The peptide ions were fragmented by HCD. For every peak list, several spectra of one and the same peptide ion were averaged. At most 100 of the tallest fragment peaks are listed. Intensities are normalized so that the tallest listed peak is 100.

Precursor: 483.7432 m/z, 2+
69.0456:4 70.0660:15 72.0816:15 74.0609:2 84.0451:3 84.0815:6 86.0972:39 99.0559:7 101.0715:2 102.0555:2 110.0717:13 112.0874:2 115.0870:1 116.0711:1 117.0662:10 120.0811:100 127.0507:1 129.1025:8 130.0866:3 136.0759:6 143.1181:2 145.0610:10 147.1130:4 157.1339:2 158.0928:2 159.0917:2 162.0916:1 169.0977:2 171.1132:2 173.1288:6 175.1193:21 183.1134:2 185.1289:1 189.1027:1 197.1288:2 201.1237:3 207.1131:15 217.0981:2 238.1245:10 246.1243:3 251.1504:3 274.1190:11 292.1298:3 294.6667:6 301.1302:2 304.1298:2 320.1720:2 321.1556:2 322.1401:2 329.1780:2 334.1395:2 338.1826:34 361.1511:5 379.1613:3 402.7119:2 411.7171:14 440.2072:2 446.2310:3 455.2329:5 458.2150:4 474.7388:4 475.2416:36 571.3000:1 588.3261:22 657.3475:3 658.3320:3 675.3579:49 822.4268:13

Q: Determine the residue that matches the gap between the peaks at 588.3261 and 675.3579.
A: Difference 87.0318, in line with serine (S) (residue mass 87.0320).

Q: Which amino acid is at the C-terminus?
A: R (arginine).

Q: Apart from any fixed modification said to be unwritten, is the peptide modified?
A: The answer is no.

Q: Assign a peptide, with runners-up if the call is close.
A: GSFSLHYR 99%

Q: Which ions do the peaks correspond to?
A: y_1 = 175.1193, y_2 = 338.1826, y_3 = 475.2416, y_4 = 588.3261, y_4^2 = 294.6667, y_5 = 675.3579, y_6 = 822.4268, y_6^2 = 411.7171, y_7^2 = 455.2329, b_2 = 145.0610, b_3 = 292.1298, b_4 = 379.1613, y_1-NH3 = 158.0928, y_2-H2O = 320.1720, y_2-NH3 = 321.1556, y_3-NH3 = 458.2150, y_4-NH3 = 571.3000, y_5-H2O = 657.3475, y_5-NH3 = 658.3320, y_5-H2O^2 = 329.1780, y_6-H2O^2 = 402.7119, y_7-H2O^2 = 446.2310, b_2-H2O = 127.0507, b_3-H2O = 274.1190, b_4-H2O = 361.1511, a_2 = 117.0662, prec-H2O^2 = 474.7388, int SL-CO = 173.1288, int SL-H2O = 183.1134, int SL = 201.1237, int LH = 251.1504, int HY = 301.1302, int SFS-H2O = 304.1298, int SFS = 322.1401, imm L/I = 86.0972, imm H = 110.0717, imm R-NH3 = 112.0874, imm F = 120.0811, imm Y = 136.0759

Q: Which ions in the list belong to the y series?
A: y1, y2, y3, y4, y5, y6 and y7.

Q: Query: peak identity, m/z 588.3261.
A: The identity of the m/z 588.3261 peak is y_4: the last 4 residues (LHYR), charge 1+.

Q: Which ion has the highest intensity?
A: The ion observed at m/z 120.0811 is imm F. It represents the immonium ion of phenylalanine.

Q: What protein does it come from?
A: Integration host factor subunit beta (ihfB, P0A6Y1), residues 49 to 56.